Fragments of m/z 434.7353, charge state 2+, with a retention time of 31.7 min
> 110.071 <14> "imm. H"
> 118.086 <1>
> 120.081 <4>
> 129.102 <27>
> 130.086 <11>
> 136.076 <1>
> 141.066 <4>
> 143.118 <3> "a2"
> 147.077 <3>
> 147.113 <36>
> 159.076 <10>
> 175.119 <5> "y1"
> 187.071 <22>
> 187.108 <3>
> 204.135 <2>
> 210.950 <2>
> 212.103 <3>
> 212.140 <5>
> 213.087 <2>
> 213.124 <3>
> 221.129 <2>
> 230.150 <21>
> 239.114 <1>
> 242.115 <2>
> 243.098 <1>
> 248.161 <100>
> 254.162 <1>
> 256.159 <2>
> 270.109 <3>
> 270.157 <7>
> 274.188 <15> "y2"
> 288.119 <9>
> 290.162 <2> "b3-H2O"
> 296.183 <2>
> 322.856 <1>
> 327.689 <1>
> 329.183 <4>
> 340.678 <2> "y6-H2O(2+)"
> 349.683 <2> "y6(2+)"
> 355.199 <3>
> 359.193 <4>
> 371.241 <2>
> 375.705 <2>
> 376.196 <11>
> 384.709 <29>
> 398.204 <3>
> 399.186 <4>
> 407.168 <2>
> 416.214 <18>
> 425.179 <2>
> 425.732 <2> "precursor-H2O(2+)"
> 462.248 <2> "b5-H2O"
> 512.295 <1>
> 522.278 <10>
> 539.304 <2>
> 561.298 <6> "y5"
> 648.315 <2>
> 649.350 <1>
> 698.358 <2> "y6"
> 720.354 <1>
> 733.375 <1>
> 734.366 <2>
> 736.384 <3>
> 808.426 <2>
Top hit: GIHTADVR - 90%
Modifications: none
Monoisotopic mass: 867.4563 Da
Bond coverage: 4 of 7
Source protein: NADH-quinone oxidoreductase subunit NuoF (nuoF, A0A857DMI9)
Location: 88-95
Observed mass: 867.456 Da
Order not shown by the fragments: G1-I2, T4-D6

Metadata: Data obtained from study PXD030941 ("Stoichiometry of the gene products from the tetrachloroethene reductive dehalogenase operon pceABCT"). The biological source of the sample is Dehalobacter restrictus. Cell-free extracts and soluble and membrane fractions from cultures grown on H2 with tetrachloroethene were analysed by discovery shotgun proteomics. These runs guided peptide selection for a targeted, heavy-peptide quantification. Peptides were produced with trypsin as the protease. Measured on Orbitrap Exploris 480 (HCD).